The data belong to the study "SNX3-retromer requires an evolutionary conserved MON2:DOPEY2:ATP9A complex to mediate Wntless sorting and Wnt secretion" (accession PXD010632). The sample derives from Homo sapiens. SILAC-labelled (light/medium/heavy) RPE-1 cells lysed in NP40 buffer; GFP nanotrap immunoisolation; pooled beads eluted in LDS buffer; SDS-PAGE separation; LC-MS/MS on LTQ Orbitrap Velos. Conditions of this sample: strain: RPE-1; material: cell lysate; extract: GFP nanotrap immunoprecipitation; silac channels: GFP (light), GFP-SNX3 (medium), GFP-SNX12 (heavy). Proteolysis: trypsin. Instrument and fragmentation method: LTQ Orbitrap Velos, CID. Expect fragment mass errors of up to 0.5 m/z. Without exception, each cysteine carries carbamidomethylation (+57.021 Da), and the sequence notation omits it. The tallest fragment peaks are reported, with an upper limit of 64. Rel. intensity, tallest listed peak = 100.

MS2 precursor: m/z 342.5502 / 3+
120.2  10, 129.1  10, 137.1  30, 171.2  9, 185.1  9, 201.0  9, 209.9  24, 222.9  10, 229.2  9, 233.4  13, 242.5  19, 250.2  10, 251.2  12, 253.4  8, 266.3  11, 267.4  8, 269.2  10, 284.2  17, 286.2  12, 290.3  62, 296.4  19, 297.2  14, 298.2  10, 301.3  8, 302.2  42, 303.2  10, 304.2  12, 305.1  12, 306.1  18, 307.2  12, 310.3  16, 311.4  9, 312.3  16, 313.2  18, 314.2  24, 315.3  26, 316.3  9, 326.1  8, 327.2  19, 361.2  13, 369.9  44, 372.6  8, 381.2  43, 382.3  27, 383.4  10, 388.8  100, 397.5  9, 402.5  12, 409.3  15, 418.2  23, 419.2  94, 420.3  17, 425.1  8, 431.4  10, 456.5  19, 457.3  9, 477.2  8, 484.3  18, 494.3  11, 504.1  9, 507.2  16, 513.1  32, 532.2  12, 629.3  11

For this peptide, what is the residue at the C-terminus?
Residue: arginine (R).

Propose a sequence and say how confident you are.
IK[Label:13C(6)15N(2)]FPLPHR[Label:13C(6)15N(4)] 98%

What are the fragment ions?
185.1 y1, 419.2 y3, 532.2 y4, 629.3 y5, 315.3 y5++, 388.8 y6++, 250.2 b2, 494.3 b4, 304.2 b5++ or y2-H2O, 120.2 imm F, 420.3 y3 isotope

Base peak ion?
The ion at m/z 388.8 is y6++, corresponding to the last 6 residues (FPLPHR), charge 2+.